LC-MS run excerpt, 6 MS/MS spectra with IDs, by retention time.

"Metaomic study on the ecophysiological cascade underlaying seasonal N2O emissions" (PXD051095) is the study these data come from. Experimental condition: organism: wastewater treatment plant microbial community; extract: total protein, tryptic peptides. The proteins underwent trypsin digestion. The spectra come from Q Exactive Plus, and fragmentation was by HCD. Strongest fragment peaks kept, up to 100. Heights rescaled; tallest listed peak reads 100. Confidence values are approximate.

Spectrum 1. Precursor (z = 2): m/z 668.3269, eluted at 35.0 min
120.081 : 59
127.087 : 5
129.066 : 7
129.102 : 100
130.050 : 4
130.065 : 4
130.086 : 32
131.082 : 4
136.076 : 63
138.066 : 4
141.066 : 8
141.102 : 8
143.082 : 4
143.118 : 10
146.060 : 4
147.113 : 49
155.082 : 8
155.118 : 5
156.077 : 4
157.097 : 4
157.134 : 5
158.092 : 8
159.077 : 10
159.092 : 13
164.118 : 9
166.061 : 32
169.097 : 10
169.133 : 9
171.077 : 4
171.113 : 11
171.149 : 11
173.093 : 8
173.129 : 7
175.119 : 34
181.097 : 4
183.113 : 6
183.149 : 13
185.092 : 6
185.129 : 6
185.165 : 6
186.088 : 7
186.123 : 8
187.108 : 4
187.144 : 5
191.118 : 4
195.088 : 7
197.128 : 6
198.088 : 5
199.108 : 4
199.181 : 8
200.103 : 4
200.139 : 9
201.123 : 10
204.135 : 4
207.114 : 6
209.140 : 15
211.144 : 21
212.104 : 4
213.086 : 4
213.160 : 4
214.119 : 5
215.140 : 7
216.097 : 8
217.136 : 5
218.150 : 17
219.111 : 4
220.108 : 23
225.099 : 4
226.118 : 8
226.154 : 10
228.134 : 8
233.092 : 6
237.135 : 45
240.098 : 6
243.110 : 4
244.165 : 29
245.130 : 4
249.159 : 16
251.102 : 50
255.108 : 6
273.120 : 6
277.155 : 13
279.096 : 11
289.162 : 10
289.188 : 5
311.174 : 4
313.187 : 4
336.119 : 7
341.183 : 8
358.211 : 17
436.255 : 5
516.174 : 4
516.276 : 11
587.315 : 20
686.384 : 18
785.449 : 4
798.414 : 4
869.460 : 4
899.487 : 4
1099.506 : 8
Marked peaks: [(147.113, "y1"), (244.165, "y2"), (358.211, "y3"), (516.276, "y5"), (587.315, "y6"), (686.384, "y7"), (785.449, "y8"), (899.487, "y9"), (279.096, "b2"), (336.119, "b3"), (129.102, "y1-H2O"), (130.086, "y1-NH3"), (226.154, "y2-H2O"), (341.183, "y3-NH3"), (251.102, "a2"), (228.134, "VAG internal"), (255.108, "GTN-H2O internal"), (273.120, "GTN internal"), (313.187, "NVV internal"), (136.076, "imm. Y")]
Best hit: DYGTNVVAGTNPK (probable, 90%)

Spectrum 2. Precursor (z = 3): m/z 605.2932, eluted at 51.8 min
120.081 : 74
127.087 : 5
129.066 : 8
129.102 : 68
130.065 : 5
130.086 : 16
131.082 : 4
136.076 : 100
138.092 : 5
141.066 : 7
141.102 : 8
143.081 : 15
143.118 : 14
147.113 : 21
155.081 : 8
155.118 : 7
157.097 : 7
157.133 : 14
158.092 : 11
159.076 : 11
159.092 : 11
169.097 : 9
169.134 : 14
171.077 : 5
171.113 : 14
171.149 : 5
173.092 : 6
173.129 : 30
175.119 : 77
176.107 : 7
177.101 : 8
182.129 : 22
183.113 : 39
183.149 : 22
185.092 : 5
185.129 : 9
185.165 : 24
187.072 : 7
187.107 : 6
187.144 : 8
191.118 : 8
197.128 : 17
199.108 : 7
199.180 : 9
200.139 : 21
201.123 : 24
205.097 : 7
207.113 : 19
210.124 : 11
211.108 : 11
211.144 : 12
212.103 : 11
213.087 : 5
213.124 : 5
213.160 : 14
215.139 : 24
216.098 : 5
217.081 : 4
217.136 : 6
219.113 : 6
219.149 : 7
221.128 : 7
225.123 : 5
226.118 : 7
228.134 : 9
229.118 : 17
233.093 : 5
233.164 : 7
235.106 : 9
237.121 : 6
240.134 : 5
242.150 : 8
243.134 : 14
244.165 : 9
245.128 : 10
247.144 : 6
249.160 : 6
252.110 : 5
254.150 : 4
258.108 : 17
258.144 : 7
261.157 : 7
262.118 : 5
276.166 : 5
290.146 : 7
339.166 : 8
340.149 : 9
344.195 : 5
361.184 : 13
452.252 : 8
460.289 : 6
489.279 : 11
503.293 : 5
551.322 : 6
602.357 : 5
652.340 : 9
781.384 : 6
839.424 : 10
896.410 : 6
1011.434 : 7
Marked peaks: [(175.119, "y1"), (290.146, "y2"), (361.184, "y3"), (489.279, "y4"), (652.340, "y5"), (781.384, "y6"), (896.410, "y7"), (1011.434, "y8"), (228.134, "b2"), (158.092, "y1-NH3"), (210.124, "b2-H2O"), (211.108, "b2-NH3"), (339.166, "b3-H2O"), (340.149, "b3-NH3"), (452.252, "b4-H2O"), (551.322, "b5-H2O"), (200.139, "a2"), (136.076, "imm. Y")]
Best hit: QVELVAYDDEYKADR (secure, 99%)

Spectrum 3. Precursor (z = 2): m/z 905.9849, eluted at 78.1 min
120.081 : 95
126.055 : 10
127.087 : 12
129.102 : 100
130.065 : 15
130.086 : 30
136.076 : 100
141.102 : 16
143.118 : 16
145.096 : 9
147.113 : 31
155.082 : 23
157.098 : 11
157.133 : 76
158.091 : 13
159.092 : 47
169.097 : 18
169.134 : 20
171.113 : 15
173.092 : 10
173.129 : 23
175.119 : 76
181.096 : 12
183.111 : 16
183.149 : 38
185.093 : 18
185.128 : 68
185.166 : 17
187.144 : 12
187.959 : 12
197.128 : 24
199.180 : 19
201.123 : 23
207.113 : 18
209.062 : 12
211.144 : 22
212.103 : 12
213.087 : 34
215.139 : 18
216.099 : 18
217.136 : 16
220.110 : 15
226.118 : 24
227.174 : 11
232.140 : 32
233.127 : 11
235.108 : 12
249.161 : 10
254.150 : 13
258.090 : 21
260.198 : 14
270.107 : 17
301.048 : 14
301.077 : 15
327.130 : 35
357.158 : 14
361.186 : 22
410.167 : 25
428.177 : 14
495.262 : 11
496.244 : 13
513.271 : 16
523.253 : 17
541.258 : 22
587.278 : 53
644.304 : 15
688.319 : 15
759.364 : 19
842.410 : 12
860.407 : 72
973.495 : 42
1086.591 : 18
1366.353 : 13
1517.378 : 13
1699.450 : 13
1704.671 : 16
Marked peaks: [(175.119, "y1"), (232.140, "y2"), (361.186, "y3"), (587.278, "y5"), (688.319, "y6"), (759.364, "y7"), (860.407, "y8"), (973.495, "y9"), (185.128, "b2"), (158.091, "y1-NH3"), (157.133, "a2"), (327.130, "PDN internal"), (428.177, "PDNT internal"), (541.258, "PDNTL internal")]
Best hit: ALIPDNTLITATPEEGR (secure, 99%)

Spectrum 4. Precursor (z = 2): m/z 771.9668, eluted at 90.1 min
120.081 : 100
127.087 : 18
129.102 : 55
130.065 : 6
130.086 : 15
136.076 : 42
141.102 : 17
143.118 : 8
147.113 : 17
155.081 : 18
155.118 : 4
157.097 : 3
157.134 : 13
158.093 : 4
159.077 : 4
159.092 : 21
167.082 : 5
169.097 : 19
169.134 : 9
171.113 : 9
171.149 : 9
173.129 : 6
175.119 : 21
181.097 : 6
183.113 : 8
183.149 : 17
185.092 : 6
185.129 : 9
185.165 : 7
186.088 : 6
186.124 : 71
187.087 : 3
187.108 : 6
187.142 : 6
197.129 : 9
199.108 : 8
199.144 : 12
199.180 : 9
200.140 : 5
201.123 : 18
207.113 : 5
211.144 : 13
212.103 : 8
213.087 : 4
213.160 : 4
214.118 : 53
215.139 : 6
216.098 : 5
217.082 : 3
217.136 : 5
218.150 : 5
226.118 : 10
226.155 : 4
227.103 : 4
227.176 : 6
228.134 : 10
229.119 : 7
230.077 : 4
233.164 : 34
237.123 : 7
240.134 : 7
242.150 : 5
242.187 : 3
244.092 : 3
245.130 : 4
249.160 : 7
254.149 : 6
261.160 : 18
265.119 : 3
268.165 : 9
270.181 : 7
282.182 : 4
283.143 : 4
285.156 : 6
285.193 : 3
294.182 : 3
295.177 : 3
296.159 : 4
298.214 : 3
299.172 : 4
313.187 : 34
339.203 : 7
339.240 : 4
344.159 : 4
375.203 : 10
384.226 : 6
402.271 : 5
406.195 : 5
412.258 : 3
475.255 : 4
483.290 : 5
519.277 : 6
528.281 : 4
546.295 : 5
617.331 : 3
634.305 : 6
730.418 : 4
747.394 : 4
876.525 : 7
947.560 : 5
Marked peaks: [(147.113, "y1"), (218.150, "y2"), (402.271, "y4"), (876.525, "y8"), (947.560, "y9"), (214.118, "b2"), (313.187, "b3"), (412.258, "b4"), (483.290, "b5"), (129.102, "y1-H2O"), (130.086, "y1-NH3"), (200.140, "y2-H2O"), (201.123, "y2-NH3"), (295.177, "b3-H2O"), (296.159, "b3-NH3"), (186.124, "a2"), (285.193, "a3"), (270.181, "VVA internal"), (282.182, "IAP internal"), (298.214, "VVV internal"), (475.255, "PTYL internal"), (546.295, "PTYLA internal"), (136.076, "imm. Y")]
Best hit: NVVVAIAPTYLALAK (secure, 99%)

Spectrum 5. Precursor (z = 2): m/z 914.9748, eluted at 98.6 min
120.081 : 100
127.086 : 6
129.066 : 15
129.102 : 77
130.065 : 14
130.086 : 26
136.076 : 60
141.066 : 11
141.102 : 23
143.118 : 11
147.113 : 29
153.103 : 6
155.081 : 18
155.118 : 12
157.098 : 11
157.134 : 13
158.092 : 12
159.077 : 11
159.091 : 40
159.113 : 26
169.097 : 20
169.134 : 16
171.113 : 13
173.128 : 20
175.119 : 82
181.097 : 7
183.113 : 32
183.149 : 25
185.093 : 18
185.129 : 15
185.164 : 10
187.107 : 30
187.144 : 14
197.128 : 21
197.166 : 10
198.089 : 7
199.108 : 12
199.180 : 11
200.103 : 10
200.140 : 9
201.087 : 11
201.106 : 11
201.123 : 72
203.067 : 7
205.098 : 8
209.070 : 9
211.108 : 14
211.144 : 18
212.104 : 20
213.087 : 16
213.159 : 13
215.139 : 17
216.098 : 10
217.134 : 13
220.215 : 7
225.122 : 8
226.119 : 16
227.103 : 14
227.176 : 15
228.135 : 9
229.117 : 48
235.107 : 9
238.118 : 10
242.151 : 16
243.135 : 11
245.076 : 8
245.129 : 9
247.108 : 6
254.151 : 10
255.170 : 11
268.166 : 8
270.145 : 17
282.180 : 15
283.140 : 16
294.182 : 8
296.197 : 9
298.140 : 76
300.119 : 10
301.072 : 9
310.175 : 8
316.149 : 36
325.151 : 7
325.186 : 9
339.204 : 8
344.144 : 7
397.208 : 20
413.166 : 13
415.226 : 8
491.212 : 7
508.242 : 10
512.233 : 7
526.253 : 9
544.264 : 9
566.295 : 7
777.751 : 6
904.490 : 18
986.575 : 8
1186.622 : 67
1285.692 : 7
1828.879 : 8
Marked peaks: [(175.119, "y1"), (566.295, "y4"), (904.490, "y7"), (1186.622, "y10"), (1285.692, "y11"), (229.117, "b2"), (316.149, "b3"), (415.226, "b4"), (544.264, "b5"), (158.092, "y1-NH3"), (211.108, "b2-H2O"), (298.140, "b3-H2O"), (397.208, "b4-H2O"), (526.253, "b5-H2O"), (201.123, "a2"), (283.140, "PNA internal"), (339.204, "PQI internal"), (136.076, "imm. Y")]
Best hit: DLSVEVPNAPQIYLDR (secure, 99%)

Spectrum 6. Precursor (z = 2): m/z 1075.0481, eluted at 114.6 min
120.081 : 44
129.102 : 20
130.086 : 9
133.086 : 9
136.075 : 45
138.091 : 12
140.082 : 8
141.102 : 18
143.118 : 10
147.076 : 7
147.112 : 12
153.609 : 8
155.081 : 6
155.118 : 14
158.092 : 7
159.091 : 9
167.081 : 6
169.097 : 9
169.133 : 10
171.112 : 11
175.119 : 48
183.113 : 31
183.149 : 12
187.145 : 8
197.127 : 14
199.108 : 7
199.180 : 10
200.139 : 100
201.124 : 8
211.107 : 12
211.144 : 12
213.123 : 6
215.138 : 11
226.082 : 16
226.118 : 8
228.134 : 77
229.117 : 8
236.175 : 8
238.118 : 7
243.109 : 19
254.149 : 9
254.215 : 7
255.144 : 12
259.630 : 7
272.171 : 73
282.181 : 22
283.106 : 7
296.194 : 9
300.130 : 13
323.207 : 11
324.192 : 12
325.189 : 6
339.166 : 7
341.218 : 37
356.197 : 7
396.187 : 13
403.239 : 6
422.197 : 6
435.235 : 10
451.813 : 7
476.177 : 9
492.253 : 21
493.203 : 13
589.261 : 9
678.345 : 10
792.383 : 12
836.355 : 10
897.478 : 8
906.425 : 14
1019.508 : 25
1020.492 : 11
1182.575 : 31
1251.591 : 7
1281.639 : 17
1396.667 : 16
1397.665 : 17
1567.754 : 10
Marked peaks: [(175.119, "y1"), (272.171, "y2"), (435.235, "y3"), (492.253, "y4"), (678.345, "y5"), (792.383, "y6"), (906.425, "y7"), (1019.508, "y8"), (1182.575, "y9"), (1281.639, "y10"), (1396.667, "y11"), (228.134, "b2"), (341.218, "b3"), (158.092, "y1-NH3"), (255.144, "y2-NH3"), (211.107, "b2-NH3"), (323.207, "b3-H2O"), (324.192, "b3-NH3"), (200.139, "a2"), (143.118, "GI-CO internal"), (171.112, "GI internal"), (201.124, "ID-CO internal"), (229.117, "ID internal"), (243.109, "NQ internal"), (300.130, "NQG internal"), (136.075, "imm. Y"), (159.091, "imm. W"), (1397.665, "y11 isotope")]
Best hit: NLLNQGIDVYLNNWGYPR (secure, 99%)